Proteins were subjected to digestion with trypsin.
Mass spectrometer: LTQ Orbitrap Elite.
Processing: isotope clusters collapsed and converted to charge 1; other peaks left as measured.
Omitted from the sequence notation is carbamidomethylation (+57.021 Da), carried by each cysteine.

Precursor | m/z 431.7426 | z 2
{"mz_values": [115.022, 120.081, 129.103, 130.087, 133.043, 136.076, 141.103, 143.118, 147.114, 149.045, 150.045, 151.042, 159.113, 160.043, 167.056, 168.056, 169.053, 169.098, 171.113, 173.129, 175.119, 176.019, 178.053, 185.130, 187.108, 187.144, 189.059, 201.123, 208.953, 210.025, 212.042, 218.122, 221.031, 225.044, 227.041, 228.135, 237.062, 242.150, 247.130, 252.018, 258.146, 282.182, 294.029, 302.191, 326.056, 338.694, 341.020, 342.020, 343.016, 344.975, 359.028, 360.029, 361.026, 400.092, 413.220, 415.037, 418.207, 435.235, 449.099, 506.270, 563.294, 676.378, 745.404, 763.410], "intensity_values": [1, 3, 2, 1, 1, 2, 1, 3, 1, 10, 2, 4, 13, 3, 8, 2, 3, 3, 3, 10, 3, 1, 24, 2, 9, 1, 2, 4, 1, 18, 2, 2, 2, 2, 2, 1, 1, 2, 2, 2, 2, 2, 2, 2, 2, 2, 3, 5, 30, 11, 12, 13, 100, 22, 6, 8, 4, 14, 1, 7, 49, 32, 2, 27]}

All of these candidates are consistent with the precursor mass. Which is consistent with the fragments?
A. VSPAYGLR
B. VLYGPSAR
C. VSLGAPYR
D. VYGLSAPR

Answer: C

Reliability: 0.99
Peaks accounted for:
mz,ion
175.12,y1
435.24,y3
506.27,y4
563.29,y5
676.38,y6
338.69,y6++
763.41,y7
187.11,b2
418.21,y3-NH3
745.40,y7-H2O
169.10,b2-H2O
282.18,b3-H2O
159.11,a2
242.15,int. LGA
258.15,int. SLG
136.08,immonium Y